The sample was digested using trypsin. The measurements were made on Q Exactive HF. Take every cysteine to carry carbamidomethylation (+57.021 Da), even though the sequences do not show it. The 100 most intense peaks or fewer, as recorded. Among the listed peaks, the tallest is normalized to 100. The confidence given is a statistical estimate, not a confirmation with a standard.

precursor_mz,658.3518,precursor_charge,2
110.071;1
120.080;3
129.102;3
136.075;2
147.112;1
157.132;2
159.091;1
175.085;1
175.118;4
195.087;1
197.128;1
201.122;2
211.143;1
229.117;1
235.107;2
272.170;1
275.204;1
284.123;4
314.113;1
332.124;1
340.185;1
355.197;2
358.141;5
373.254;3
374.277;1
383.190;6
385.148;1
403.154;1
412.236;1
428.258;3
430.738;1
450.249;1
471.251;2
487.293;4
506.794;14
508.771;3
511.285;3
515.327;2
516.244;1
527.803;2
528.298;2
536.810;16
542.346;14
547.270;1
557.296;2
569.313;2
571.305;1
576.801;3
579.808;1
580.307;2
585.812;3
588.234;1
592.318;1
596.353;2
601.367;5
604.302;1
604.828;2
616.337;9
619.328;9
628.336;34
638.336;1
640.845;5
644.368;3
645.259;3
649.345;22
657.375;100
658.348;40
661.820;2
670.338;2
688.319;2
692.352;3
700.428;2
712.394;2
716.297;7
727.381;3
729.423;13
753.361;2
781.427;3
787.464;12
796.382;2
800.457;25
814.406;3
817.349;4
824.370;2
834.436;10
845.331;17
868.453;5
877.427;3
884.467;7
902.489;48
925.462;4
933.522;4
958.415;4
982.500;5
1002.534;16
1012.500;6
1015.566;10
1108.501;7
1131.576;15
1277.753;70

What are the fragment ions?
y1 +R at 175.118, y3 +VV at 373.254, y4 +N at 487.293, y5 +E at 616.337, y6 +I at 729.423, y7 +A at 800.457, y8 +W(+15.99) at 1002.534, y9 +E at 1131.576, b4 at 516.244, y6-NH3 at 712.394, a2 at 157.132, precursor-H2O++ at 649.345, precursor++ at 658.348, W immonium at 159.091

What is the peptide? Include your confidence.
AIEW(+15.99)AIENVVR (probable)

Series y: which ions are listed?
y1, y3, y4, y5, y6, y7, y8 and y9.